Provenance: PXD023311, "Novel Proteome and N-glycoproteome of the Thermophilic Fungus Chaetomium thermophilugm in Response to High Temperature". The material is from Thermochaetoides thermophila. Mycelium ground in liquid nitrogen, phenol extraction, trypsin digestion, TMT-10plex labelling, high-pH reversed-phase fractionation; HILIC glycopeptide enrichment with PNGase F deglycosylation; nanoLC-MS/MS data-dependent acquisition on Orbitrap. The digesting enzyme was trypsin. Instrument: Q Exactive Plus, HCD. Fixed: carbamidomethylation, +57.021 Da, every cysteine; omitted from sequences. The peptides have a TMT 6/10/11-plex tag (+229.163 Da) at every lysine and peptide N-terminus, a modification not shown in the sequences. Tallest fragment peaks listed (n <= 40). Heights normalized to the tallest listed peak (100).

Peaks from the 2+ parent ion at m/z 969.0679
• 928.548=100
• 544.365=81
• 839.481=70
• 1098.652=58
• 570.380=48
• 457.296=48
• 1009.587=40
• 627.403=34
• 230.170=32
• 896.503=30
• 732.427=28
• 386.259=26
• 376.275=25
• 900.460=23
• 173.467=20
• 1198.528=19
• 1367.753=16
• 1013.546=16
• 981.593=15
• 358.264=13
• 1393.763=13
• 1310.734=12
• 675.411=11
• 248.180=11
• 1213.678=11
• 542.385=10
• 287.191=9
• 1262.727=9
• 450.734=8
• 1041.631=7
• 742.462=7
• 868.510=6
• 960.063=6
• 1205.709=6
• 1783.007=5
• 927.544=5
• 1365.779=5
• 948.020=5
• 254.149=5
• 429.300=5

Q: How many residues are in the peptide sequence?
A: A total of 16 residues.

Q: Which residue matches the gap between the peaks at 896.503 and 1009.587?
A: The difference is 113.084, which corresponds to leucine or isoleucine (L/I), residue mass 113.084.

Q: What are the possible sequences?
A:
1. GVALGPN(deam)GIPVGMPAK: 99%

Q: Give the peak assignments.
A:
y1	376.275
y3	544.365
y4	675.411
y5	732.427
y7	928.548
y8	1041.631
y9	1098.652
y10	1213.678
y11	1310.734
y12	1367.753
b1	287.191
b2	386.259
b3	457.296
b4	570.380
b5	627.403
b7	839.481
b8	896.503
b9	1009.587
b11	1205.709
b12	1262.727
b13	1393.763
a2	358.264
a3	429.300
a4	542.385
a8	868.510
a9	981.593
a13	1365.779
parent-H2O++	960.063
int PVG	254.149
cleaved tag	230.170

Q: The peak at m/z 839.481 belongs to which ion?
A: The m/z 839.481 peak is b7, meaning the first 7 residues (GVALGPN), charge 1+.

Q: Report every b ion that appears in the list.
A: b1, b2, b3, b4, b5, b7, b8, b9, b11, b12 and b13.

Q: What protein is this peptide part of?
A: Nucleolar protein 58 (CTHT_0006520, G0RYF6, Chaetomium thermophilum), residues 416 to 431.

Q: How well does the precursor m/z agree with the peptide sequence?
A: The theoretical value, m/z 969.0684, yields a relative error of -0.5 ppm.